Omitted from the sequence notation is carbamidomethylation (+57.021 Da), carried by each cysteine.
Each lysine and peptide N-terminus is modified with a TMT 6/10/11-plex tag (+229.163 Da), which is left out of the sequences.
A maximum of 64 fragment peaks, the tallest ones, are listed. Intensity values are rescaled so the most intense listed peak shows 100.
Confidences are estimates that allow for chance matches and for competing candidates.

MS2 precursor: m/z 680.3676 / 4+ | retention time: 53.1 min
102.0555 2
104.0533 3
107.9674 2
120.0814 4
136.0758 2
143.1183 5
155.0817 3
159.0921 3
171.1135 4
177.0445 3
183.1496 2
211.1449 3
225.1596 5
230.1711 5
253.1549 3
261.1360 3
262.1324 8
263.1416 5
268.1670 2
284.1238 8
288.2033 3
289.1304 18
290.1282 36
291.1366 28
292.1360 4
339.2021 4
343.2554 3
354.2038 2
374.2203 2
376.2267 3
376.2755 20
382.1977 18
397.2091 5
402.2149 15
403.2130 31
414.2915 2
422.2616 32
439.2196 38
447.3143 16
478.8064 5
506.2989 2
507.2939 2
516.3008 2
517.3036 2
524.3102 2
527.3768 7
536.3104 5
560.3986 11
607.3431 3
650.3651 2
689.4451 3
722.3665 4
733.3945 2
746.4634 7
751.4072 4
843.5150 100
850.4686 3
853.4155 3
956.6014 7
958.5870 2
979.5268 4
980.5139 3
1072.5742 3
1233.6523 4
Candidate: LFCTVEPAPLQPGLLMDACK, 0.90
PTMs: only the fixed ones; Chemical formula: C116[13C]8H202N26[15N]2O33S3; Intensity explained: 13%; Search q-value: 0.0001; Source protein: E3 ubiquitin-protein ligase TRIM35 (Trim35, Q5RKG6); Residues: 263-282; Order not fixed by the main ion series: F2-C3, P7-Q11, P12-L15
Fragment ions: 102.0555 [imm E], 104.0533 [imm M], 120.0814 [imm F], 230.1711 [cleaved tag], 343.2554 [b1+], 376.2755 [y1+], 536.3104 [y2+], 607.3431 [y3+], 650.3651 [b3+], 722.3665 [y4+], 733.3945 [b4-H2O+], 751.4072 [b4+], 850.4686 [b5+], 853.4155 [y5+], 979.5268 [b6+], 1233.6523 [y9+]

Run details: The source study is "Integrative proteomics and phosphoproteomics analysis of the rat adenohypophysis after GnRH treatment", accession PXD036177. Sample species: Rattus norvegicus. The sample: material: adenohypophysis; multiplexed conditions: negative control and GnRH (gonadorelin) treated. The sample was digested using trypsin. Fragment spectra were generated by HCD and measured on Q Exactive HF.